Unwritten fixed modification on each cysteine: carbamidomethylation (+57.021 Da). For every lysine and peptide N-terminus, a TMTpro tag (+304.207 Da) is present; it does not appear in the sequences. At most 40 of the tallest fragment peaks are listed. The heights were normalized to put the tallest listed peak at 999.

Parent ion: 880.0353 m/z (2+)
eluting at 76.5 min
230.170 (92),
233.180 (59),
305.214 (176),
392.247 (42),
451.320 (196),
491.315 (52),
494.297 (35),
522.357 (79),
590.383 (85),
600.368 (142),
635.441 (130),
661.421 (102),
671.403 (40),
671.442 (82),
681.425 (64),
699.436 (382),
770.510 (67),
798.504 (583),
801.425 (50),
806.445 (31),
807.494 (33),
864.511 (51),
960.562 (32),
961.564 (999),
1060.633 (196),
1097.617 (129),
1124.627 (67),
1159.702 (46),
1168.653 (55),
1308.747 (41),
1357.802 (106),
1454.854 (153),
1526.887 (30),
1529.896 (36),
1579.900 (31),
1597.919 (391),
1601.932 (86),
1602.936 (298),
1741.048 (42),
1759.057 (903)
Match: PPTVVPGGDLAK
Match confidence: near certain
Elemental formula: C68[13C]14H137N15[15N]4O22 | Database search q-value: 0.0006 | Stretches of unproven order: P2-T3, G8-D9
Explained peaks:
whole tag: 305.214
y1: 451.320
internal PTVVP: 494.297
y2: 522.357
b3: 600.368
y3: 635.441
a4: 671.442
b4-H2O: 681.425
b4: 699.436
a5: 770.510
b5: 798.504
y5: 807.494
y6: 864.511
y7: 961.564
y8: 1060.633
b9: 1124.627
y9: 1159.702
b11: 1308.747
y11: 1357.802
parent: 1759.057

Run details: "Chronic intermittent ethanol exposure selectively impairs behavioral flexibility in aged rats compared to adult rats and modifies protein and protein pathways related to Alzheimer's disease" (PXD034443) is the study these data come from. Taxon: Rattus norvegicus. Experimental condition: material: hippocampus; time: young adult (8 weeks old at start); tmt mix: ethanol gavage and water gavage rats; fraction: 7. The protein sample was treated with trypsin for digestion. Measurements were performed with Q Exactive HF as the instrument.